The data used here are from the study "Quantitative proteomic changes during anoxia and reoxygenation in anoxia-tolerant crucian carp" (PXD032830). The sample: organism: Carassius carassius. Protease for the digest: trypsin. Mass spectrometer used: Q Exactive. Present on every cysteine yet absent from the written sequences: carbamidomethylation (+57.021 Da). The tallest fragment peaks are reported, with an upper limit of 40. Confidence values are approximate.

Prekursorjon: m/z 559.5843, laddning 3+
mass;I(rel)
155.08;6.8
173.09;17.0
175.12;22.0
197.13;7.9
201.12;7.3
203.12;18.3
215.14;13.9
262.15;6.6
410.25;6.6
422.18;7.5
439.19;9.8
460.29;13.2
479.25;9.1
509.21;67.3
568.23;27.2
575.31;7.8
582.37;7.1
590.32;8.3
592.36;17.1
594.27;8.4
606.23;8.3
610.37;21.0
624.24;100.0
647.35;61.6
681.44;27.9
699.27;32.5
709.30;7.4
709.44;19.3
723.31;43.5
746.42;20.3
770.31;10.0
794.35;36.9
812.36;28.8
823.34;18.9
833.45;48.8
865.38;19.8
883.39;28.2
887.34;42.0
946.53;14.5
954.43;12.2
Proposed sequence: ATHEEMLAAVDSCSR
Confidence: 99%
Molecular formula: C66H109N21O26S2; Theoretical neutral mass: 1675.7294 Da; Explained intensity: 53%; Cleavages seen: 12 of 14; Order not shown by the fragments: A1-T2, H3-E4
Peaks accounted for: 624.24 [y5], 509.21 [y4], 723.31 [y6], 794.35 [y7], 699.27 [b6], 812.36 [b7], 883.39 [b8], 568.23 [b5], 175.12 [y1], 865.38 [y8], 173.09 [b2], 954.43 [b9], 439.19 [b4], 606.23 [y5-H2O], 422.18 [y3], 155.08 [b2-H2O], 262.15 [y2]
Probable second peptide in the scan: TALSVGGSSIAR, charge 2, m/z 559.81; its peaks: 590.32 [y6], 647.35 [y7], 746.42 [y8], 833.45 [y9], 946.53 [y10]